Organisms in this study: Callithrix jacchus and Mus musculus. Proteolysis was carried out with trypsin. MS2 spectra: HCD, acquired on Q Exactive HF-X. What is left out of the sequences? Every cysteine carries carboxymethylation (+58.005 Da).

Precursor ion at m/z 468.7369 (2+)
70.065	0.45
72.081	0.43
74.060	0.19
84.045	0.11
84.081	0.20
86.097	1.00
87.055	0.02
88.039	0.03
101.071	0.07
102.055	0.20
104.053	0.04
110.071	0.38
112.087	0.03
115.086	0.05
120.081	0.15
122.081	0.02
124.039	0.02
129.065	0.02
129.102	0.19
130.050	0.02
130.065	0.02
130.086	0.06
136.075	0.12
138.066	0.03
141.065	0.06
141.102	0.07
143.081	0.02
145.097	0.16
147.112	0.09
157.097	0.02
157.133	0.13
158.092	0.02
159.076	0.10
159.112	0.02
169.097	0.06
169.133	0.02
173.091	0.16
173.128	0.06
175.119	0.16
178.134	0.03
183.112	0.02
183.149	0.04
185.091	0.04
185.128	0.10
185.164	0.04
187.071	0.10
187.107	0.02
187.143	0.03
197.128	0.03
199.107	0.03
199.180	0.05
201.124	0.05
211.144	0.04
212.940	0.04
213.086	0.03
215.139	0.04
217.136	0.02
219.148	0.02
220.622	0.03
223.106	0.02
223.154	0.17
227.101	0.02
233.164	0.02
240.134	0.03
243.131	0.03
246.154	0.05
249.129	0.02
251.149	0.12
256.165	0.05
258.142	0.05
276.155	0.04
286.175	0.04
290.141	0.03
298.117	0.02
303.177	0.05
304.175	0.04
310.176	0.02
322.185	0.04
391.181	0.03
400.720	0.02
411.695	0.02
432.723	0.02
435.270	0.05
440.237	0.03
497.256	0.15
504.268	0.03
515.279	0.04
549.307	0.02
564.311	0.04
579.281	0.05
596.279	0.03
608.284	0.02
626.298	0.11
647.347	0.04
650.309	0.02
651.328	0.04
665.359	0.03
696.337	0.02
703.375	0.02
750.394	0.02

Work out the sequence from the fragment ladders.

The precursor at m/z 468.7369 with charge 2+ has a neutral mass of 935.459 Da.

y series, reading in from the C-terminus, initial value water plus a proton (19.018):
y1 147.112: +128.094 = K
y2 276.155: +129.043 = E
y3 391.181: +115.026 = D
y4 504.268: +113.087 = L/I
y5 651.328: +147.060 = F
y6 750.394: +99.066 = V
From the final y ion to the full peptide (MH+): 186.07 = possibly W, or A + D, or E + G

The steps fix [186.07 Da]VFLDEK, where a mass stands for residues that they leave open. Leu and Ile weigh the same, so both are written L.

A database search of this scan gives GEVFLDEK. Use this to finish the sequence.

The gap of 186.07 is GE, calculated 186.064.
Total: 935.460 Da calculated, 935.459 Da from the precursor.

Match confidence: firm
Interpreted peaks: 86.097: immonium L/I, 72.081: immonium V, 102.055: immonium E, 84.081: immonium K-NH3, 129.102: y1-H2O+, 120.081: immonium F, 84.045: immonium E-H2O, 159.076: a2+, 187.071: b2+, 147.112: y1+, 130.086: y1-NH3+, 258.142: a3+, 651.328: y5+, 276.155: y2+, 504.268: y4+, 391.181: y3+, 88.039: immonium D, 750.394: y6+